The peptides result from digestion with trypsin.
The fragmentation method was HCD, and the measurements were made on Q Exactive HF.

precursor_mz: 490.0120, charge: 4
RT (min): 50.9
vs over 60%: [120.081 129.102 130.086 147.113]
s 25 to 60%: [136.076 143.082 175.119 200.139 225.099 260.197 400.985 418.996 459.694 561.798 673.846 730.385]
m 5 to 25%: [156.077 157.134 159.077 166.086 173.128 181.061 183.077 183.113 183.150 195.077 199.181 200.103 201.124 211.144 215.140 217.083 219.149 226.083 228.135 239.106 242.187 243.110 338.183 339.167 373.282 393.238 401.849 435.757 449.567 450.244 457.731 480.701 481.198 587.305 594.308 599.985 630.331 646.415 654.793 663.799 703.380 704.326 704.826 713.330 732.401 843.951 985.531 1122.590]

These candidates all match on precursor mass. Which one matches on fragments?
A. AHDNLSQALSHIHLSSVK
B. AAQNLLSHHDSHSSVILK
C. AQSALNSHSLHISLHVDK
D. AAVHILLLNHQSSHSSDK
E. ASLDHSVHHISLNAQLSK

B; AAQNLLSHHDSHSSVILK. Counting the matched b and y ions gives 1 for A, 14 for B, 6 for C, 2 for D and 2 for E.

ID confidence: 0.99
Ions assigned: 129.102 = y1-H2O | 130.086 = y1-NH3 | 143.082 = b2 | 147.113 = y1 | 242.187 = y2-H2O | 260.197 = y2 | 338.183 = int(LSH) | 373.282 = y3 | 435.757 = y8 2+ | 449.567 = y12 3+ | 561.798 = y10 2+ | 630.331 = y11 2+ | 646.415 = y6 | 673.846 = y12 2+ | 730.385 = y13 2+ | 843.951 = y15 2+ | 985.531 = y9 | 1122.590 = y10